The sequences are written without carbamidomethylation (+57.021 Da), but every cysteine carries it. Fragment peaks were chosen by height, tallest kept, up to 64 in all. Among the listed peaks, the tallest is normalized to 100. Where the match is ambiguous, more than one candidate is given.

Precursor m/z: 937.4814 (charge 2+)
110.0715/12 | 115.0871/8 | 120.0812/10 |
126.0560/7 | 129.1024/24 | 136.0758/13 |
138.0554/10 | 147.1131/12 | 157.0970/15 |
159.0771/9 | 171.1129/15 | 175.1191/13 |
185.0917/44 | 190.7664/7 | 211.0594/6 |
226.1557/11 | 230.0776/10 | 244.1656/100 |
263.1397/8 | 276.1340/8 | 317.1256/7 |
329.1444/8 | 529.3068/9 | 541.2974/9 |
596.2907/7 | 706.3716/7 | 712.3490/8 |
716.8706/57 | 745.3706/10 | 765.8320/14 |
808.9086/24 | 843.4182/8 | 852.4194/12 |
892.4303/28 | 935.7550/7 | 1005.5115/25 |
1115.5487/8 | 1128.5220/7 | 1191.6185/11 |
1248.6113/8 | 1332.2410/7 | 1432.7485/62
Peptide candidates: {"VASPSPSGSVLFTDEGVPK": "99%"}
Formula: C83H132N20O29
Precursor error: +0.7 ppm
Explained intensity: 73%
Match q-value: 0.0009
Source protein: Isoform 2 of NADH dehydrogenase [ubiquinone] flavoprotein 3, mitochondrial (NDUFV3, P56181-2)
Protein's organism: Homo sapiens
Neutral mass: 1872.948 Da
Marked peaks: 120.0812 -> F immonium | 129.1024 -> y1-H2O | 147.1131 -> y1 | 157.0970 -> GV internal | 159.0771 -> AS internal | 171.1129 -> b2 | 185.0917 -> SP internal | 226.1557 -> y2-H2O | 244.1656 -> y2 | 329.1444 -> SPSG internal | 529.3068 -> y5 | 541.2974 -> PSGSVL internal | 716.8706 -> y14++ | 745.3706 -> y7 | 808.9086 -> y16++ | 843.4182 -> y17-H2O++ | 852.4194 -> y17++ | 892.4303 -> y8 | 1005.5115 -> y9 | 1191.6185 -> y11 | 1432.7485 -> y14

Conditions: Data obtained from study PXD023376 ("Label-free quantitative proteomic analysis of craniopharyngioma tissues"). Material from Homo sapiens was analysed. Conditions of this sample: material: tumor tissue; clinical group: adamantinomatous craniopharyngioma. Enzymatic digestion was performed using trypsin. Spectra were acquired by HCD fragmentation; the instrument was Q Exactive Plus.